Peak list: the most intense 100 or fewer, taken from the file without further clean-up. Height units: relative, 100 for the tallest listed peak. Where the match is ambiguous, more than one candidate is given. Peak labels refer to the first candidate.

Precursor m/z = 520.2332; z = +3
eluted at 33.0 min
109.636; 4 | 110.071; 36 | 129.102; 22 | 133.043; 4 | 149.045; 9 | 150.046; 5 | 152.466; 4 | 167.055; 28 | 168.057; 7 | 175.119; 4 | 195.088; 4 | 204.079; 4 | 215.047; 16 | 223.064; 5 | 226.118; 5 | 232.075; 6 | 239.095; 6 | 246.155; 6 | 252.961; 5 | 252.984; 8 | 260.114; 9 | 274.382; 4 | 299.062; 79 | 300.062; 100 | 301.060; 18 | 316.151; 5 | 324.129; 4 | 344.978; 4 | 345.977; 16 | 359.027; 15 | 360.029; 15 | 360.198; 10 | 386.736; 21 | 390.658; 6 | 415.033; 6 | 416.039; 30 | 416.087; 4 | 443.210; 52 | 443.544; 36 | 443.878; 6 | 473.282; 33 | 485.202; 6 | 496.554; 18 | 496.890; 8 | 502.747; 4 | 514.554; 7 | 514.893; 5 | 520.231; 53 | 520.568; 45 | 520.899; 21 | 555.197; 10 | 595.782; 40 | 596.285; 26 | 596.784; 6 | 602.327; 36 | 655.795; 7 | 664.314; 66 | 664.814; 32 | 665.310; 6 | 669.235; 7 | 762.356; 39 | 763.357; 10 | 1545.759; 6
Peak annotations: none made
Sequence: unknown
Precursor neutral mass: 1557.678 Da

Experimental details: The sample originates from Nematostella vectensis. Eggs dejellied with cysteine; lysis in 8 M urea/ammonium bicarbonate, DTT/iodoacetamide, trypsin digestion, C18 StageTip desalting; nanoUHPLC 180-min gradient on 50 cm PepMap C18, Q Exactive Plus, data-dependent top-15 HCD. Digestion: trypsin. Peptides were fragmented with HCD.